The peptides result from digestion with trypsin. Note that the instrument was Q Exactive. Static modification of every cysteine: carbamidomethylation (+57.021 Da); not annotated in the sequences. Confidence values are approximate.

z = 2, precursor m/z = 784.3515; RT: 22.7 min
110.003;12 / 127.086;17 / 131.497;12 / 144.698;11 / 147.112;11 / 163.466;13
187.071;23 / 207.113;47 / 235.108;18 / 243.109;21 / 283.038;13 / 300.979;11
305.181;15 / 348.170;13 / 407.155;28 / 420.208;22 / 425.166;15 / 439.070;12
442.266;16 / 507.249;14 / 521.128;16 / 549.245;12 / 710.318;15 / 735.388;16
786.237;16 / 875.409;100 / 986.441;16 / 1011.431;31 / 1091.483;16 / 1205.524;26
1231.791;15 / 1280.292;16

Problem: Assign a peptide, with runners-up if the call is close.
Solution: SFQNSEPTQEDSAK
ID confidence: 90%

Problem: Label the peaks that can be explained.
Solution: 147.112 [y1]; 207.113 [a2]; 235.108 [b2]; 243.109 [QN internal]; 305.181 [y3]; 420.208 [y4]; 549.245 [y5]; 875.409 [y8]; 986.441 [y9-H2O]; 1091.483 [y10]; 1205.524 [y11]

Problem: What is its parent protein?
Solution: Diacylglycerol kinase (DGKA, A0A671VIG8), residues 112 to 125.